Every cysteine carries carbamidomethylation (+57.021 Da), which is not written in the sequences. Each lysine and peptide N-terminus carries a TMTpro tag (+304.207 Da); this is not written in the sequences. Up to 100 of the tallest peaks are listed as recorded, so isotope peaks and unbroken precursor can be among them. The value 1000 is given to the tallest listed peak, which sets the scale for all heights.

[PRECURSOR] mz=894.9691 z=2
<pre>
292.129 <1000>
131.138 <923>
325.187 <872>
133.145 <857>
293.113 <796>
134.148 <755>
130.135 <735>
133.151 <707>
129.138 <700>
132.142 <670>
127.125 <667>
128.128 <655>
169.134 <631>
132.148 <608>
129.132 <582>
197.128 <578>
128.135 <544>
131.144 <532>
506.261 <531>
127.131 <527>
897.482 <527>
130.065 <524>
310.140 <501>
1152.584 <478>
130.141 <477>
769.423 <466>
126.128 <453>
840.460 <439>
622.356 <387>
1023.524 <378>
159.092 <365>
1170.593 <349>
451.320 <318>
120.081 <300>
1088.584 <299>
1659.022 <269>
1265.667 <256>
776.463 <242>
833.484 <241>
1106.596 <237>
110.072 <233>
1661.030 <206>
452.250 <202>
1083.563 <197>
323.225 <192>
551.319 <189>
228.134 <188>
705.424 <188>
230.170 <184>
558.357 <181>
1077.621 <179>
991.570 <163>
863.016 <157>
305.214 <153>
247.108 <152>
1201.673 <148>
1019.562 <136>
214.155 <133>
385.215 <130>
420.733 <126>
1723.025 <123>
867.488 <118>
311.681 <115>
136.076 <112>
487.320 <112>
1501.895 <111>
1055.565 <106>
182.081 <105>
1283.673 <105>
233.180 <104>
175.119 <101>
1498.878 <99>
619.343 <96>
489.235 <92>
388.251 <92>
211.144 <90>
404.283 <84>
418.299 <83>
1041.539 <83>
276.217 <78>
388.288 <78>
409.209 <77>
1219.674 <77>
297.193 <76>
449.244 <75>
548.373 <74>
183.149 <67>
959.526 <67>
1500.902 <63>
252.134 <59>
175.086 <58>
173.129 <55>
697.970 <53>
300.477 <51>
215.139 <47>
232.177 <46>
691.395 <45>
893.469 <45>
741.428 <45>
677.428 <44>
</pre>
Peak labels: immonium F at 120.081, reporter ion at 126.128, reporter ion at 127.125, reporter ion at 127.131, reporter ion at 128.128, reporter ion at 128.135, reporter ion at 129.132, reporter ion at 129.138, reporter ion at 130.135, reporter ion at 130.141, reporter ion at 131.138, reporter ion at 131.144, reporter ion at 132.142, reporter ion at 132.148, reporter ion at 133.145, reporter ion at 133.151, reporter ion at 134.148, immonium Y at 136.076, immonium W at 159.092, y1 at 182.081, y2-H2O at 292.129, y2-NH3 at 293.113, whole tag at 305.214, y2 at 310.140, internal-PVQ at 325.187, y3 at 409.209, b1 at 452.250, b2-CH4SO at 487.320, y4-NH3 at 489.235, y4 at 506.261, b2 at 551.319, b3-CH4SO at 558.357, y5 at 619.343, b3 at 622.356, b4-CH4SO at 705.424, a4 at 741.428, b4 at 769.423, b5-CH4SO at 776.463, b6-CH4SO at 833.484, b5 at 840.460, b6 at 897.482, b7-CH4SO at 1019.562, a7 at 1055.565, b7 at 1083.563, b8-CH4SO at 1106.596, b8-H2O at 1152.584, b8 at 1170.593, b9-CH4SO at 1219.674, b9-H2O at 1265.667, b9 at 1283.673
Candidate peptides:
1) M(+15.99)VAFAGWSLPVQY (0.99)
PTMs: oxidation on M1; Theoretical neutral mass: 1787.9241 Da; Precursor error: -0.3 ppm; Bond coverage: 12 of 12; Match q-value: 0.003; Taxon: Python bivittatus; Neutral mass: 1787.924 Da; Stretches of unproven order: none

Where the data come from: Sample: Python bivittatus. The proteins underwent trypsin digestion. Instrument: Q Exactive HF-X. Multiply charged fragments may be listed at their singly charged m/z, since the data were charge-deconvoluted.